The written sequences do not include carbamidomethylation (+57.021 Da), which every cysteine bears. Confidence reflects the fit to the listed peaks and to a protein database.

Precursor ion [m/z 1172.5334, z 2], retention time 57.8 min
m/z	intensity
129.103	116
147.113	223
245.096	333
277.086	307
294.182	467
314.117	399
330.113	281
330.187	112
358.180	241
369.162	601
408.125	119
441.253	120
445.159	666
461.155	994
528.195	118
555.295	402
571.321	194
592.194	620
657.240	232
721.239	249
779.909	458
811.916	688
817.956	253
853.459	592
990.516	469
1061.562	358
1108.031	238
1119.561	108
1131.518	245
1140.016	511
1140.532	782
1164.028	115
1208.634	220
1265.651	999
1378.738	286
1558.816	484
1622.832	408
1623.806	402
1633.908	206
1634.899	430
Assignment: QMAMMEPM(+15.99)IGFAHGQINFFK
Reliability: moderate, 75%
Next best: QMAMM(+15.99)EPMIGFAHGQINFFK (very low, 10%); something else (very low, 15%)
The doubt is over which residue is modified.
From protein: DCC-interacting protein 13-beta (APPL2, Q8NEU8)
Protein positions: 193-212
Protein's organism: Homo sapiens
Observed mass: 2343.052 Da
Assignments for the leading candidate: [(129.103, "y1-H2O"), (147.113, "y1"), (245.096, "internal-PM(+15.99)"), (294.182, "y2"), (314.117, "b3-NH3"), (358.180, "internal-PM(+15.99)I"), (441.253, "y3"), (445.159, "b4-NH3"), (555.295, "y4"), (811.916, "y14(2+)"), (853.459, "y7"), (990.516, "y8"), (1061.562, "y9"), (1164.028, "precursor-NH3(2+)"), (1208.634, "y10"), (1265.651, "y11"), (1378.738, "y12"), (1622.832, "y14")]

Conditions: Origin (species): Homo sapiens. Proteolysis was carried out with trypsin. The method of fragmentation was HCD.